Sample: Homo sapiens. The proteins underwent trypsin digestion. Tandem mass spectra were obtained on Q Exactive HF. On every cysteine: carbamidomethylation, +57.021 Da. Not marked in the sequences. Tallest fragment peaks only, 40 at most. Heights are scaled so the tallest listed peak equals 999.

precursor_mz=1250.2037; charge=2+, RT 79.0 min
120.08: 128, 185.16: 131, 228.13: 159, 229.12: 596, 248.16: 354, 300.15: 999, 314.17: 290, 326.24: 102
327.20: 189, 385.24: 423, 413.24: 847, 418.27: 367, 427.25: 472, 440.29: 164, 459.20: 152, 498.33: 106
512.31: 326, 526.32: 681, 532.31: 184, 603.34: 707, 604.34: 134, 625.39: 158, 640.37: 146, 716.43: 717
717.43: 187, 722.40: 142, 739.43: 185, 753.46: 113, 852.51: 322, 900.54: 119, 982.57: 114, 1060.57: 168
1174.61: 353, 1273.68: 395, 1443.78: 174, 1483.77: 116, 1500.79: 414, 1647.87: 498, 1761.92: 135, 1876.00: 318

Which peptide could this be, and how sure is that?
1. VEAILVNIFGGIVNCAIIANGITK (prob. 99%)

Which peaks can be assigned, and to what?
immonium F	120.08
internal NI	228.13
b2	229.12
y2	248.16
b3	300.15
internal EAI	314.17
internal LVN	327.20
a4	385.24
b4	413.24
y4	418.27
internal EAIL	427.25
internal ILVN	440.29
internal NCAI	459.20
a5	498.33
b5	526.32
y5	532.31
y6	603.34
b6	625.39
y7	716.43
y14(2+)	722.40
b7	739.43
b8	852.51
y9	900.54
b9-NH3	982.57
y10	1060.57
y11	1174.61
y12	1273.68
y14	1443.78
y15-NH3	1483.77
y16	1647.87

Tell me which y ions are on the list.
y2, y4, y5, y6, y7, y9, y10, y11, y12, y14 and y16.

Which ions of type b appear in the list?
b2, b3, b4, b5, b6, b7 and b8.